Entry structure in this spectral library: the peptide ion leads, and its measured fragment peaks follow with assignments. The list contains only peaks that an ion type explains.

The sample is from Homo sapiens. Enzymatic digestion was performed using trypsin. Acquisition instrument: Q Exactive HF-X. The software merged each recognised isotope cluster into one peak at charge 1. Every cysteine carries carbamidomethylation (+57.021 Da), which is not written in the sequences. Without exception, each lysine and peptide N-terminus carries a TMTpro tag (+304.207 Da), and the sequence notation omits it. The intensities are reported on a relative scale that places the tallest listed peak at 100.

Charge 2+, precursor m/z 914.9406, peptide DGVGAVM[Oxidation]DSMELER
158.09   8% = y(1)-NH3
175.12   64% = y(1)
305.21   21% = intact tag
392.25   12% = a(1)
400.22   6% = y(3)-NH3
417.25   21% = y(3)
420.24   38% = b(1)
477.26   11% = b(2)
548.34   21% = a(3)
576.33   23% = b(3)
633.35   10% = b(4)
677.33   6% = y(5)
704.39   27% = b(5)
764.36   100% = y(6)
775.46   20% = a(6)
803.46   21% = b(6)
879.39   12% = y(7)
962.42   12% = y(8)-CH4SO
1001.52   16% = b(8)-CH4SO
1061.49   7% = y(9)-CH4SO
1132.53   8% = y(10)-CH4SO
1189.55   25% = y(11)-CH4SO
1345.64   80% = y(13)-CH4SO
1348.64   6% = b(11)-CH4SO
1409.64   6% = y(13)
1828.88   24% = precursor
How sure: 0.99